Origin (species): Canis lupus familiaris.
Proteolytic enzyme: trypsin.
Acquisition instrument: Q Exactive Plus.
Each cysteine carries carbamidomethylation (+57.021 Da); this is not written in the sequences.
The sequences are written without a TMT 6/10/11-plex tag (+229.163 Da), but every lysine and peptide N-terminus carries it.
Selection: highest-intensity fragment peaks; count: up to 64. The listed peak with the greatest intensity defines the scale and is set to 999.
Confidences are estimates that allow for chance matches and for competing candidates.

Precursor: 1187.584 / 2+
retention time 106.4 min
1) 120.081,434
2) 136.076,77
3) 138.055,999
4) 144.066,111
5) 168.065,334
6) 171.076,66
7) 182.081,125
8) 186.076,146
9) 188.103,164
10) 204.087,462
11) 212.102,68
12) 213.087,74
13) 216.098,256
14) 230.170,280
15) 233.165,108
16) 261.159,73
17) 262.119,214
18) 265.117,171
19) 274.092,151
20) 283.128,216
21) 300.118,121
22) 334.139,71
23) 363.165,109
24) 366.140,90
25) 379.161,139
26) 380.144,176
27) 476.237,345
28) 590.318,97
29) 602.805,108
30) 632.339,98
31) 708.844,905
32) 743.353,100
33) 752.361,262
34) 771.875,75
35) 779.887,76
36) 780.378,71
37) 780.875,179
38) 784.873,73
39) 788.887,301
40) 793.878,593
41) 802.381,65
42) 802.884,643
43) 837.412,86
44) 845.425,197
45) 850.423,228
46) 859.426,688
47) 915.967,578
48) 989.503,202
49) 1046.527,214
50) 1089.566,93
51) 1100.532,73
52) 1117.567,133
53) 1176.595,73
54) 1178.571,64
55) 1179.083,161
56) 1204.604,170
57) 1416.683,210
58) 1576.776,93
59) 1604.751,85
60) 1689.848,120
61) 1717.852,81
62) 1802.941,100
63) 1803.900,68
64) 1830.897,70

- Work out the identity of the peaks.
  120.081 [imm. F]; 136.076 [imm. Y]; 182.081 [y1]; 188.103 [internal NT-CO]; 213.087 [internal PD]; 216.098 [internal NT]; 230.170 [whole tag]; 233.165 [internal LF-CO]; 261.159 [internal LF]; 262.119 [internal FN]; 265.117 [y2-H2O]; 283.128 [y2]; 300.118 [internal SPD]; 363.165 [internal FNT]; 379.161 [y3-H2O]; 380.144 [y3-NH3]; 476.237 [b2]; 602.805 [b9++]; 632.339 [b3]; 708.844 [b11++]; 743.353 [b12-H2O++]; 752.361 [b12++]; 793.878 [b13-H2O++]; 802.884 [b13++]; 850.423 [b14-H2O++]; 859.426 [b14++]; 915.967 [b15++]; 989.503 [b16++]; 1046.527 [b17++]; 1117.567 [b8]; 1178.571 [precursor-H2O++]; 1204.604 [b9]; 1416.683 [b11]; 1576.776 [a13]; 1604.751 [b13]; 1689.848 [a14]; 1717.852 [b14]

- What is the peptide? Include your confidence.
  MDRPMSGISPDSTLLFNTY (0.99)

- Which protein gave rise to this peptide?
  Angiotensinogen (AGT, A0A8C0NFU3), residues 316 to 334 (shared; other genes: 1).

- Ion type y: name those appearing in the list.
  y1 and y2.

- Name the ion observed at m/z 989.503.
  The ion b16++ accounts for m/z 989.503: the first 16 residues (MDRPMSGISPDSTLLF), charge 2+.

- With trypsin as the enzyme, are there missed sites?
  No.